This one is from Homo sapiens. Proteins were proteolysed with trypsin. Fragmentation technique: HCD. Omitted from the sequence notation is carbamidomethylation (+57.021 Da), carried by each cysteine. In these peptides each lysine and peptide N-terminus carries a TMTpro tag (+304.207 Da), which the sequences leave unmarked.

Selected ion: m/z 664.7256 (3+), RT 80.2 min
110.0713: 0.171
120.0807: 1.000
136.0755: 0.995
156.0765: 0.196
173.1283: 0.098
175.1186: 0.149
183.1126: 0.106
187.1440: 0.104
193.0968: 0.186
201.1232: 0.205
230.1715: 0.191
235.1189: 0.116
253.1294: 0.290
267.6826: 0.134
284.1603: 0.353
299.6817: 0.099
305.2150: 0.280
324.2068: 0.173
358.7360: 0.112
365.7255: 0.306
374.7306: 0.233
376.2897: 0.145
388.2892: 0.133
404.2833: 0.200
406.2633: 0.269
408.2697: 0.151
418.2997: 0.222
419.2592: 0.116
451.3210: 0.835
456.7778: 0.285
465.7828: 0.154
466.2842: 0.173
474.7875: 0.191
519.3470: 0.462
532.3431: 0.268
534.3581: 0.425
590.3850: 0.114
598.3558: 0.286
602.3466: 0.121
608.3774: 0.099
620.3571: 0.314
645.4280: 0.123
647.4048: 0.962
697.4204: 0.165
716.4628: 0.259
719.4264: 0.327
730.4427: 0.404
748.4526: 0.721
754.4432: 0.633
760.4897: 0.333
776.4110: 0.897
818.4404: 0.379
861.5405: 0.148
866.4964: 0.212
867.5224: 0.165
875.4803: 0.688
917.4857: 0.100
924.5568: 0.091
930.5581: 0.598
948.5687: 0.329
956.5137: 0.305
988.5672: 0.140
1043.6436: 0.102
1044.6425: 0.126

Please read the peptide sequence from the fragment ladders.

Precursor record: m/z 664.7256 | charge 3+ | neutral mass 1991.155 Da.

y fragments, read from the C-terminus, starting with one water and one proton (19.018):
y1 451.3210: +432.3032 = K(+304.21)
y2 598.3558: +147.0348 = M(+15.99)
y4 818.4404: +220.0846 = possibly G + Y (order not shown)
Last y -> MH+ (whole peptide): 1173.72 = a gap of unknown composition

Reading from the N-terminal end, the b series starts at a proton (1.007):
b1 406.2633: +405.2560 = T with the terminal +304.21
b2 519.3470: +113.0837 = L/I
b3 647.4048: +128.0578 = Q
b4 748.4526: +101.0478 = T
b5 861.5405: +113.0879 = L/I
b6 948.5687: +87.0282 = S

Between the cleavages of b 948.5687 and y 818.4404, by the precursor mass: 226.16 = tentatively L/I + L/I

That gives TLQTLS[226.16 Da][220.0846 Da]M[Oxidation]K; these steps do not settle the rest. Mass does not tell L from I, so L stands for either.

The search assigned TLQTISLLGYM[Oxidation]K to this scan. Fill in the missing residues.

- LL: calculated 226.168, observed 226.16
- GY: calculated 220.085, observed 220.0846
Calculated mass 1991.162 Da; observed 1991.155 Da.

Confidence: 99%
Peak assignments: 451.3210 (y(1)), 598.3558 (y(2)), 299.6817 (y(2) 2+), 818.4404 (y(4)), 406.2633 (b(1)), 519.3470 (b(2)), 647.4048 (b(3)), 748.4526 (b(4)), 861.5405 (b(5)), 948.5687 (b(6)), 534.3581 (y(2)-CH4SO), 267.6826 (y(2)-CH4SO 2+), 697.4204 (y(3)-CH4SO), 754.4432 (y(4)-CH4SO), 867.5224 (y(5)-CH4SO), 730.4427 (b(4)-H2O), 930.5581 (b(6)-H2O), 1043.6436 (b(7)-H2O), 136.0755 (immonium Y), 305.2150 (cleaved tag), 1044.6425 (b(7)-H2O isotope)